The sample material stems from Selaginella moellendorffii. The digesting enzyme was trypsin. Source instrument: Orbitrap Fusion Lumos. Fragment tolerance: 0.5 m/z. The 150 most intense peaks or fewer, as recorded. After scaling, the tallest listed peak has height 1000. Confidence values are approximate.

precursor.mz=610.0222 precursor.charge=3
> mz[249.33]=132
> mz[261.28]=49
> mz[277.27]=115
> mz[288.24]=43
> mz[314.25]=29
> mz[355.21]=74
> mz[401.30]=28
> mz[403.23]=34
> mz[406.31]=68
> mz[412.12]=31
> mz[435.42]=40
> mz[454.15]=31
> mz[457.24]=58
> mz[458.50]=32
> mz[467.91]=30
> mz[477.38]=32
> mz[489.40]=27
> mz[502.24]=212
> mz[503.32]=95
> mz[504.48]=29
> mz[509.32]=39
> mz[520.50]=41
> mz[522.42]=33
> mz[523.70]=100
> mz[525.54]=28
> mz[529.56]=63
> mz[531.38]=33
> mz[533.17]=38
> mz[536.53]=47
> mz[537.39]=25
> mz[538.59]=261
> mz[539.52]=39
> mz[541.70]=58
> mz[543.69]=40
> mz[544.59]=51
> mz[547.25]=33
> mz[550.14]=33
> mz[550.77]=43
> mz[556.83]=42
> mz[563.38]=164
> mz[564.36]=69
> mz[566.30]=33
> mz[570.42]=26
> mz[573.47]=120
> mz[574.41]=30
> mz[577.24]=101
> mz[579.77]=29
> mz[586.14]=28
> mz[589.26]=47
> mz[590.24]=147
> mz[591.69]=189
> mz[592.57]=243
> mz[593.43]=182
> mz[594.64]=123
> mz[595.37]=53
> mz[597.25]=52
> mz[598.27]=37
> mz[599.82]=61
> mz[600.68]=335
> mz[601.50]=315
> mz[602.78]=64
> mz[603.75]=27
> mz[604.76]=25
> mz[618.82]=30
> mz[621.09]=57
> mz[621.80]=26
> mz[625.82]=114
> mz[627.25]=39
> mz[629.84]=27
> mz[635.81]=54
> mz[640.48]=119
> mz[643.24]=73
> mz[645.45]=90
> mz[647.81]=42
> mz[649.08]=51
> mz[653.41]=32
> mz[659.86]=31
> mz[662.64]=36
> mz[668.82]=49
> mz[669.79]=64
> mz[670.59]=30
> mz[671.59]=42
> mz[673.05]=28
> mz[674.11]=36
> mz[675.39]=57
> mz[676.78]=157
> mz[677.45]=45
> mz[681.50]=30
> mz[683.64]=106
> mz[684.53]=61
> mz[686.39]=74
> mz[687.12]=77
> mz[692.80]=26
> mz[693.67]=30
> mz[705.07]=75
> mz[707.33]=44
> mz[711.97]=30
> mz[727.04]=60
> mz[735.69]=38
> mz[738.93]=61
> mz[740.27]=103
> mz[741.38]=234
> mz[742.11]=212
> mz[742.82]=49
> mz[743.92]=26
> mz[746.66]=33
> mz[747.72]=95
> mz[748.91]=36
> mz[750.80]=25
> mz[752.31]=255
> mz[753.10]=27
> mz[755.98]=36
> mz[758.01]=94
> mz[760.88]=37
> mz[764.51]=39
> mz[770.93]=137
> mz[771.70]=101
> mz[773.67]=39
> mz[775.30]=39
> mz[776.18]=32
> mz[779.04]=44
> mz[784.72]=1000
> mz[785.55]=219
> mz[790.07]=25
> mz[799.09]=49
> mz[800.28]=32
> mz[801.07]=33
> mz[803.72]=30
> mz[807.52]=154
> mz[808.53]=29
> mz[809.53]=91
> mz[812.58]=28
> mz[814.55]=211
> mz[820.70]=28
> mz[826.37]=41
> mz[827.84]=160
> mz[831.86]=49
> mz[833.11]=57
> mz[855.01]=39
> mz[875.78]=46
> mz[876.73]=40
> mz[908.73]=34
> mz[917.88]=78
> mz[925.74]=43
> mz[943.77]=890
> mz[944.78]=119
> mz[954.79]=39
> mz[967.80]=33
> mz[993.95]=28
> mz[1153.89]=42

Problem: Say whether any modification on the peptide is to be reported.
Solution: No, there is none to report.

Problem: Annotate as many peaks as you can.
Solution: y2 288.24; y4 563.38; y9++ 523.70; y15++ 784.72; b4 457.24; b12++ 577.24; b15++ 770.93; b16++ 827.84; y4 isotope 564.36

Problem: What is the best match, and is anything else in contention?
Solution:
* FLPVPTAGAVQAIQFIR: firm, 99%